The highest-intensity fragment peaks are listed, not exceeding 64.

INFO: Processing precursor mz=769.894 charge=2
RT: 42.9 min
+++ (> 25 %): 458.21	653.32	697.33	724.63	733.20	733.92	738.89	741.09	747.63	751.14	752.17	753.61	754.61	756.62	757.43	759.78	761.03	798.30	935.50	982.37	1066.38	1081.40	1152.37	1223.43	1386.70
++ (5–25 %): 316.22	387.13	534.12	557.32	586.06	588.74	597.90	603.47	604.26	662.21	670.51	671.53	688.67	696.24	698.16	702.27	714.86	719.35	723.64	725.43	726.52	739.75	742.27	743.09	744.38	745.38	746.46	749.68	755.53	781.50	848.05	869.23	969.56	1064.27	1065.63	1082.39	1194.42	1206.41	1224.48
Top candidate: TNEQMHQLVAAYK[Label:13C(6)]
Reliability: 0.99
Molecular formula: C60[13C]6H105N19O21S
Share of listed intensity explained: 38%
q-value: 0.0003
Fragment matches: 316.22 is y2 +YK[Label:13C(6)]; 387.13 is y3 +A; 458.21 is y4 +A; 557.32 is y5 +V; 670.51 is y6 +L; 798.30 is y7 +Q; 935.50 is y8 +H; 1066.38 is y9 +M; 1194.42 is y10 +Q; 597.90 is y10 2+; 662.21 is y11 2+ +E; 719.35 is y12 2+ +N; 741.09 is b6; 869.23 is b7 +Q; 982.37 is b8 +L; 1081.40 is b9 +V; 1152.37 is b10 +A; 1223.43 is b11 +A; 1386.70 is b12 +Y; 586.06 is b5-H2O; 1064.27 is b9-NH3; 1206.41 is b11-NH3; 761.03 is precursor-H2O 2+; 671.53 is y6 isotope; 1082.39 is b9 isotope; 1224.48 is b11 isotope

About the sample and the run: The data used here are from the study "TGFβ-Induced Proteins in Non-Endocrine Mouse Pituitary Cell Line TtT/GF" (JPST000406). Species: Mus musculus. Experimental condition: strain: TtT/GF; material: cultured cells; silac mix: vehicle (light) and SB431542 TGFβ receptor I inhibitor (heavy); fraction: fraction 14. The peptides result from digestion with trypsin. Note that the instrument was LTQ Orbitrap. Fragments were measured at unit resolution, so match them within 0.5 m/z.